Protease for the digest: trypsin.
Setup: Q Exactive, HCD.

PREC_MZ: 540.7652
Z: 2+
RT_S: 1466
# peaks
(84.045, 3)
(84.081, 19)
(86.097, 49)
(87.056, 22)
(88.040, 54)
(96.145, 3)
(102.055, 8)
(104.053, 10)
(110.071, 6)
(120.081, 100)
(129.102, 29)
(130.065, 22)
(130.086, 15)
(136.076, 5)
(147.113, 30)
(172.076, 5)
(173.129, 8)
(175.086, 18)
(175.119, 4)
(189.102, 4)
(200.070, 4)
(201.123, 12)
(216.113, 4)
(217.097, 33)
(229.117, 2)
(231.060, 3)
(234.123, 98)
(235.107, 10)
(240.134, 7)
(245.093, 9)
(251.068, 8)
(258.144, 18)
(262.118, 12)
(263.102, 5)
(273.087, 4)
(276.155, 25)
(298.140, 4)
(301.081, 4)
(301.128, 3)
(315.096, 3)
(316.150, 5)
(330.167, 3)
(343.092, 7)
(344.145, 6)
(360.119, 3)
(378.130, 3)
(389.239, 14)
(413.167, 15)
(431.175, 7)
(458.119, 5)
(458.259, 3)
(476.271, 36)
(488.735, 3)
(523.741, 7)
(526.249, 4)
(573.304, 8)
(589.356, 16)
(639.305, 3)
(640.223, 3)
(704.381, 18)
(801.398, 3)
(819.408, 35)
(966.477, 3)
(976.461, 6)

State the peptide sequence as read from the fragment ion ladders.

The neutral mass is 1079.516 Da for the 2+ precursor at m/z 540.7652.

y series, C-terminal residue first, counted from water plus a proton (19.018):
y1 147.113: +128.095 = K
y2 276.155: +129.042 = E
y3 389.239: +113.084 = L/I
y4 476.271: +87.032 = S
y5 589.356: +113.085 = L/I
y6 704.381: +115.025 = D
y7 819.408: +115.027 = D
y8 966.477: +147.069 = F
The whole peptide (MH+) lies 114.05 above the last y ion, matching N

Spectrum assigned to NFDDISIEK (calc. 1079.514 Da). Telling L from I takes more than these masses.

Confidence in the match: 0.99
Ions assigned: {"120.08": "imm F", "234.12": "a2", "88.04": "imm D", "86.10": "imm L/I", "476.27": "y4", "819.41": "y7", "147.11": "y1", "129.10": "y1-H2O", "276.16": "y2", "87.06": "a1", "84.08": "imm K-NH3", "258.14": "y2-H2O", "704.38": "y6", "589.36": "y5", "130.09": "y1-NH3", "389.24": "y3", "262.12": "b2", "201.12": "internal-IS", "235.11": "internal-FD-CO", "245.09": "b2-NH3", "102.06": "imm E", "173.13": "internal-IS-CO", "431.18": "internal-DDIS", "344.15": "internal-DDI", "316.15": "internal-DIS", "263.10": "internal-FD", "298.14": "internal-DIS-H2O", "966.48": "y8", "801.40": "y7-H2O", "231.06": "internal-DD", "84.05": "imm E-H2O", "378.13": "internal-FDD", "360.12": "b3-NH3", "330.17": "internal-SIE", "458.26": "y4-H2O", "229.12": "internal-DI"}